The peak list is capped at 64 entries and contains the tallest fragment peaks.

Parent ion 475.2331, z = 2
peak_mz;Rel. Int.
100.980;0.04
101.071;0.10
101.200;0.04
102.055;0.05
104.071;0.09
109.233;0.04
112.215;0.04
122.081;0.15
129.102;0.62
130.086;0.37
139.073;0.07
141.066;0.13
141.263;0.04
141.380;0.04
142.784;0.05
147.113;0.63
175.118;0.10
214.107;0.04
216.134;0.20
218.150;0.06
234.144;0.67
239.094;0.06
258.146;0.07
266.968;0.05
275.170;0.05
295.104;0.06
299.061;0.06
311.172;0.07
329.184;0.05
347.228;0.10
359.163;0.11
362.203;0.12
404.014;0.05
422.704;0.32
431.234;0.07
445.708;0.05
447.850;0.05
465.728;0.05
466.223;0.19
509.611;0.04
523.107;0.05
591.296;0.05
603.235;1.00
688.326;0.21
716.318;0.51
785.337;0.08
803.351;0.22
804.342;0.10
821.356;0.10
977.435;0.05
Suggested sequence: RSDDEISK (fairly high)
Modifications: none | Theoretical neutral mass: 948.4512 Da | Precursor mass error: +0.4 ppm | Bonds covered: 4 of 7 | Neutral mass: 948.452 Da
Identified fragments:
- imm. E, 102.055
- y1-H2O, 129.102
- y1-NH3, 130.086
- y1, 147.113
- y2-H2O, 216.134
- y2, 234.144
- y3, 347.228
- b3, 359.163
- precursor-H2O++, 466.223
- y5, 591.296
- b5, 603.235
- a6, 688.326
- b6, 716.318
- b7-H2O, 785.337
- b7, 803.351

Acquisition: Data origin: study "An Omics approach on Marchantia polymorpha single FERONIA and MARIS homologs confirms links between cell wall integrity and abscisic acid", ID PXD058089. The sample was sourced from Marchantia polymorpha. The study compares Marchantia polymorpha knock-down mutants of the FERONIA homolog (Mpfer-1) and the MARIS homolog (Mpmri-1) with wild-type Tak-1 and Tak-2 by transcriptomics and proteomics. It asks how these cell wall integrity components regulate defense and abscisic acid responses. Sample details: run type: fraction series; material: thallus with rhizoids; pooled conditions: Tak-1, Tak-2, Mpfer-1, Mpmri-1; extract: strong cation exchange fractionation; fraction: SCX fraction 6. Digest: trypsin. For these measurements the instrument was Q Exactive Plus and fragmentation was done by HCD.